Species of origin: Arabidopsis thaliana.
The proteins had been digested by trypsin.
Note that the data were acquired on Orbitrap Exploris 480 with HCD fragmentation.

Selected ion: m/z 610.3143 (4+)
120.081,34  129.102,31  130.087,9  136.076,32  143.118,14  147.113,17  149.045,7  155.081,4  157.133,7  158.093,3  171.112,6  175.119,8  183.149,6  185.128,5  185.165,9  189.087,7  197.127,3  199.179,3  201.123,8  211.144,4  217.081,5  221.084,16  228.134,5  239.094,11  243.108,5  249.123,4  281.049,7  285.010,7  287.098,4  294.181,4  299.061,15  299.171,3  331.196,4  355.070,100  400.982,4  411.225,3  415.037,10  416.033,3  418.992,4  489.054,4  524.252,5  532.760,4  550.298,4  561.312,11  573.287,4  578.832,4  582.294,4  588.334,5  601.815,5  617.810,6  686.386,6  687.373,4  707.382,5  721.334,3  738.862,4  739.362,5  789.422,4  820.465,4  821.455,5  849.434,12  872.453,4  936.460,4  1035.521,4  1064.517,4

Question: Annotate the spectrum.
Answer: y1-H2O 129.102 | y1-NH3 130.087 | Y immonium 136.076 | y1 147.113 | a2 189.087 | b2 217.081 | internal QAV 299.171 | y9-NH3++ 524.252 | y9++ 532.760 | y10-CH4SO++ 550.298 | y5 561.312 | b5 573.287 | y10++ 582.294 | y11++ 617.810 | y13++ 738.862 | y13++ isotope 739.362 | y7 789.422 | b7 849.434 | y8-CH4SO 872.453 | y8 936.460 | y9 1064.517

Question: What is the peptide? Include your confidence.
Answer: SELKDLYINQAVQM[+15.9949]DISGNRK
How sure: 99%

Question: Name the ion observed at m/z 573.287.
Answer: At m/z 573.287: b5, corresponding to the first 5 residues (SELKD), charge 1+.